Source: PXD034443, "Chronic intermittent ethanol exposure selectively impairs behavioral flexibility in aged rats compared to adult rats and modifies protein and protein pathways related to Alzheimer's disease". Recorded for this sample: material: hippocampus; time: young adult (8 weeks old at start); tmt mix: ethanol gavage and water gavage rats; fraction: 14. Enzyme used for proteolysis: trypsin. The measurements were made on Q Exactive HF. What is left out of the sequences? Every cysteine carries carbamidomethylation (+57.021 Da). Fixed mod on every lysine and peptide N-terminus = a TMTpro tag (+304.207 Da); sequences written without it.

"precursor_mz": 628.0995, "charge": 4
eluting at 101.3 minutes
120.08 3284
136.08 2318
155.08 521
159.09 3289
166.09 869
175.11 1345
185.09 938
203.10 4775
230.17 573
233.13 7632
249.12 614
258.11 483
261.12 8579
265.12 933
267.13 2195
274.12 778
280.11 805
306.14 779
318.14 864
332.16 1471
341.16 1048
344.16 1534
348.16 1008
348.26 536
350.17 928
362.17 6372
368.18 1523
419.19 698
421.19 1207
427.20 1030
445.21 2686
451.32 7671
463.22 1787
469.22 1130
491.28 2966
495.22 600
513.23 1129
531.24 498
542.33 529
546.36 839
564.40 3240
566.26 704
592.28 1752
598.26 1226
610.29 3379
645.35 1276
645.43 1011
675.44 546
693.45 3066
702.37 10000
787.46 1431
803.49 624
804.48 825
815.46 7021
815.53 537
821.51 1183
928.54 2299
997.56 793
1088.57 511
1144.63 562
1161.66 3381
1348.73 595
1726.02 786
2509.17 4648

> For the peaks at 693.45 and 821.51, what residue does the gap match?
The gap equals 128.06 and corresponds to glutamine (Q), which has a residue mass of 128.06.

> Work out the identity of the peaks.
- b_5, 702.37
- y_1, 451.32
- b_6, 815.46
- y_7, 1161.66
- Imm-W, 159.09
- Imm-F, 120.08
- y_2, 564.40
- y_3, 693.45
- b_2, 491.28
- b_7, 928.54
- a_6, 787.46
- b_4, 645.35
- int PGWQE, 598.26
- int LCF, 421.19
- y_4, 821.51
- int PGWQ, 469.22
- int PGW, 341.16
- y_4-17, 804.48
- int LC, 274.12
- y_4-18, 803.49
- b_10, 1348.73
- y_7-17, 1144.63
- y_3-18, 675.44
- int PG, 155.08
- b_8, 1088.57
- int QE, 258.11

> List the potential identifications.
GEPGGILCFLPGWQEIK
Probability: 99%

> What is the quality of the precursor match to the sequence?
The computed m/z is 628.0997; the error is therefore -0.3 ppm.